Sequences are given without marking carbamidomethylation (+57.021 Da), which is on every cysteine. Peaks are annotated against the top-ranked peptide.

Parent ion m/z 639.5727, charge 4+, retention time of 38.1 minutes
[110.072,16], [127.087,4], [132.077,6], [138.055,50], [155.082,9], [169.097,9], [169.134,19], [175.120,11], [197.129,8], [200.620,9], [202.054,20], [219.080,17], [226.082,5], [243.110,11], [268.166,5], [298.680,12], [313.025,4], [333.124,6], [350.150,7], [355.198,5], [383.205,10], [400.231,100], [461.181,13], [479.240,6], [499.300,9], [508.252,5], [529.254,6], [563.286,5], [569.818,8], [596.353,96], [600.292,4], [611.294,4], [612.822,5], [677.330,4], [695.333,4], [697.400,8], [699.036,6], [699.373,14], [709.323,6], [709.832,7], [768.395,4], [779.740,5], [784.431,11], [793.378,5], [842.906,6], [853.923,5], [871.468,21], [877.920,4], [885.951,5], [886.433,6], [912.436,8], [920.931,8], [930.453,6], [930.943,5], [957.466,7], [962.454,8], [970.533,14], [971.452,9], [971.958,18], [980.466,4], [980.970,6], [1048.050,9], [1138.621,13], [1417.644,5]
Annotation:
400.231,y3
596.353,y5
871.468,y8
169.134,internal-PV-CO
971.958,b18-NH3^2
219.080,b2
110.072,immonium H
699.373,y19^3+i
970.533,y9
1138.621,y11
461.181,b4
298.680,y5^2
175.120,y1
784.431,y7
243.110,internal-NQ
383.205,y3-NH3
169.097,internal-PA
1048.050,y19^2
971.452,b18-H2O^2
499.300,y4
200.620,y3^2
155.082,b2-CH4SO
920.931,b17-H2O^2
197.129,internal-PV
697.400,y6
569.818,y11^2
980.970,b18^2+i
709.323,b12^2
699.036,y19^3
886.433,b16^2
842.906,b15^2
333.124,b3
529.254,b14^3
268.166,internal-PAV
355.198,internal-PAVS
779.740,y21^3
793.378,b14^2
885.951,y16^2
1417.644,b12
877.920,b16-NH3^2
980.466,b18^2
Best hit: AM[Oxidation]NQPLNHMNLHPAVSSTPVPQR
Est. probability: 99%
Modified residues: oxidation on M2
Molecular formula: C108H175N35O33S2
Theoretical neutral mass: 2554.2533 Da
Mass error: +3.3 ppm
Explained intensity: 75%
Order not shown by the fragments: A1-M2, P5-N7, H8-H12, P13-A14, P21-Q22

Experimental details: The sample material stems from Homo sapiens. Cleaved with trypsin. For these spectra the fragmentation method was HCD.